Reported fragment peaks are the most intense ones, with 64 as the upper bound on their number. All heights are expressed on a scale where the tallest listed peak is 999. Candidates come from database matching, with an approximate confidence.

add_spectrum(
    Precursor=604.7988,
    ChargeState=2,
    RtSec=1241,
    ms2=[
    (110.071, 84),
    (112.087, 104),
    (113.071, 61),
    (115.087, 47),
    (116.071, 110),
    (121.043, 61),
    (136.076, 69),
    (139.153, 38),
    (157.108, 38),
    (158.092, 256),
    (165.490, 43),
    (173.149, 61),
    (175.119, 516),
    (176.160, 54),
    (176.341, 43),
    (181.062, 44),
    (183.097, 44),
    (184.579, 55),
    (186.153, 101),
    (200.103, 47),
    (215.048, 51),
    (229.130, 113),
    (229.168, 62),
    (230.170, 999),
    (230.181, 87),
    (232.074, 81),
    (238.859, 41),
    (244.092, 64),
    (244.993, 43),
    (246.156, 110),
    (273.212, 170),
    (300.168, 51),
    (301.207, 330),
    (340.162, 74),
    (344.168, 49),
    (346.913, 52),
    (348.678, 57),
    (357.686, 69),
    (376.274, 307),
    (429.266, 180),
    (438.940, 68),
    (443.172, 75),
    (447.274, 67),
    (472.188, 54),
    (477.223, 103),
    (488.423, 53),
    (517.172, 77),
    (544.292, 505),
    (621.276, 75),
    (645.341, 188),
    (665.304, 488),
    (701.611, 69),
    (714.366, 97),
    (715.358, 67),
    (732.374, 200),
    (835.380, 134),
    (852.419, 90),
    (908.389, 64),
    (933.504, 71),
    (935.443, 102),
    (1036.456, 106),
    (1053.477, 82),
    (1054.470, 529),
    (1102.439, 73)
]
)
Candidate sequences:
1. (tmt)-AQDTSCQAR	99%
Monoisotopic mass: 1207.5818 Da; Precursor error: +1.0 ppm; Share of listed intensity explained: 58%; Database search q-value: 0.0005; Order not fixed by the main ion series: none
Ions assigned: y1 at 175.119, y2 at 246.156, y4 at 477.223, y6 at 665.304, y8 at 908.389, b1 at 301.207, b2 at 429.266, b3 at 544.292, b4 at 645.341, b5 at 732.374, b6 at 835.380, y1-H2O at 157.108, y1-NH3 at 158.092, y2-NH3 at 229.130, b5-H2O at 714.366, a1 at 273.212, int QA at 200.103, int CQ at 232.074, int QD at 244.092, immonium R-NH3 at 112.087, cleaved tag at 230.170

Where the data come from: Sample: Lathyrus oleraceus subsp. oleraceus. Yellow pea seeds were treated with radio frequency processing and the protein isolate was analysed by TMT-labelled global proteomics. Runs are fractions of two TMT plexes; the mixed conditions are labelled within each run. Conditions of this sample: material: seed protein isolate. Protein cleavage by trypsin. Spectra from Q Exactive, fragmentation method HCD.